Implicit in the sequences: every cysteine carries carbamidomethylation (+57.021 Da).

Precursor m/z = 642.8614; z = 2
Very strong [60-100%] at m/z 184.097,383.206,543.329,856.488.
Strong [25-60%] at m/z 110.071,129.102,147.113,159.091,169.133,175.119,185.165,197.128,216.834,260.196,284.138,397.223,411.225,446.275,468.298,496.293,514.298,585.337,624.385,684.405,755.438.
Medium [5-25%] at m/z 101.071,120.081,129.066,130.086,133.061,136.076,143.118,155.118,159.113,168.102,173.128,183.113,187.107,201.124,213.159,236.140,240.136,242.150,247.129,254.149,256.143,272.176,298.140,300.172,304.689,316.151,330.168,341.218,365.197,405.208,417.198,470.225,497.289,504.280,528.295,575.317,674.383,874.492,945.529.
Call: ISK(succ)TAVAPIER
Probability correct: 0.90
Modifications: succinylation on K3
Formula: C56H97N15O19
Calculated mass: 1283.7085 Da
Intensity explained: 23%
Bonds covered: 7 of 10
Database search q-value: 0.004
Organism: Mus musculus
Neutral mass: 1283.708 Da
What each peak is:
175.12 y1 +R
514.30 y4 +PIE
585.34 y5 +A
684.41 y6 +V
755.44 y7 +A
856.49 y8 +T
201.12 b2 +IS
496.29 y4-H2O
183.11 b2-H2O
411.23 b3-H2O
173.13 a2
242.15 internal AVA
417.20 internal SK(succ)T

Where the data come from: Taxon: Mus musculus. The study asks how lysine succinylation of brain proteins changes after intracerebral hemorrhage in mice. Hemorrhage was induced by collagenase injection into the left striatum, with saline-injected sham controls. Brain tissue was taken 3 days later for label-free quantitative succinylproteomics, with three biological replicates per group. Experimental condition: strain: C57BL/6; material: brain tissue; treatment: sham (saline injection); time: 3 days after surgery; extract: succinyllysine-enriched peptides. Digestion protease: trypsin. The measurements used Q Exactive HF as the mass spectrometer and HCD for fragmentation.